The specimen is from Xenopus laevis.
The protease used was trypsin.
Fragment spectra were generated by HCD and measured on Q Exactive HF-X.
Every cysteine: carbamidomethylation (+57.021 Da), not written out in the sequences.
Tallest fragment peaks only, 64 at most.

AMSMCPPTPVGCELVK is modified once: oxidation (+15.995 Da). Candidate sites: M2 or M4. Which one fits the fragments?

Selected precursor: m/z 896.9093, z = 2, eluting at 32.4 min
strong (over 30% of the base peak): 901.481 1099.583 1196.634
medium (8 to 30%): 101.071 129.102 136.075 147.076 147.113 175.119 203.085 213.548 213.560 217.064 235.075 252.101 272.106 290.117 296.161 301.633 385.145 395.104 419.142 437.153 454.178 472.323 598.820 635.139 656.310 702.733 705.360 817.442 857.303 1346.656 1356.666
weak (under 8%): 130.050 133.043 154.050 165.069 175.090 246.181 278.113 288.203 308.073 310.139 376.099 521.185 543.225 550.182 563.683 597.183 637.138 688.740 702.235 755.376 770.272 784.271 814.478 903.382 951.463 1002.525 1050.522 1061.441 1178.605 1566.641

Agreement with b(2) at 203.085 and b(3) at 290.117 is found for M4 but not for M2. The peptide is AMSM[+15.9949]CPPTPVGCELVK; the site is M4.

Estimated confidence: 99%
Marked peaks: 1196.634 y(11), 901.481 y(8), 1099.583 y(10), 598.820 y(11) 2+, 235.075 internal SM[+15.9949], 395.104 internal SM[+15.9949]C, 419.142 b(4)-H2O, 290.117 b(3), 705.360 y(6), 1356.666 y(12), 437.153 b(4), 147.113 y(1), 272.106 b(3)-H2O, 129.102 y(1)-H2O, 203.085 b(2), 656.310 internal PVGCEL, 217.064 internal SM[+15.9949]-H2O, 296.161 internal PPT, 308.073 internal M[+15.9949]C, 1002.525 y(9), 175.090 a(2), 133.043 Imm-C(cam), 246.181 y(2), 597.183 b(5), 543.225 internal PVGCE